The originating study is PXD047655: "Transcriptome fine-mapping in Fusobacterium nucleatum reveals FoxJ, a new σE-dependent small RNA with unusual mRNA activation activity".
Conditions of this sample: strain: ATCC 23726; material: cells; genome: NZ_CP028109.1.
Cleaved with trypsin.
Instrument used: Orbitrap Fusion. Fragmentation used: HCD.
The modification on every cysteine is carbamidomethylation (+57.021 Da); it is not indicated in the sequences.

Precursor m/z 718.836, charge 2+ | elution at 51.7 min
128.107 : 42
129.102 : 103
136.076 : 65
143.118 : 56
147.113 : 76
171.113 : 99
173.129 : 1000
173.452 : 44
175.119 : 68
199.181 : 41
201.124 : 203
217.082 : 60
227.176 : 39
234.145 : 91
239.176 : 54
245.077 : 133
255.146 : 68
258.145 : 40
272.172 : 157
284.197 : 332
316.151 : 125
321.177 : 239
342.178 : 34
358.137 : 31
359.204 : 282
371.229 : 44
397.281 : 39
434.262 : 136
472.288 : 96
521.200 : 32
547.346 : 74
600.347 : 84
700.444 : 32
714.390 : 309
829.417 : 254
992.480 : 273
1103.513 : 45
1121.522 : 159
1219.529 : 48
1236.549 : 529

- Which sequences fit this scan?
  TVDEYDNQISPR
Reliability: confident, 99%

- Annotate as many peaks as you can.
  y1 +R: 175.12
y2 +P: 272.17
y3 +S: 359.20
y4 +I: 472.29
y5 +Q: 600.35
y6 +N: 714.39
y7 +D: 829.42
y8 +Y: 992.48
y9 +E: 1121.52
y10 +D: 1236.55
b2 +TV: 201.12
b3 +D: 316.15
y2-NH3: 255.15
y3-NH3: 342.18
y9-H2O: 1103.51
y10-NH3: 1219.53
a2: 173.13
int. DE-CO: 217.08
int. DE: 245.08
int. DNQ: 358.14
int. YDNQ: 521.20
immonium Y: 136.08

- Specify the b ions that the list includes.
  b2 and b3.

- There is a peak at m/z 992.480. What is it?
  Ion: y8. m/z: 992.480. Corresponds to the last 8 residues (YDNQISPR), charge 1+.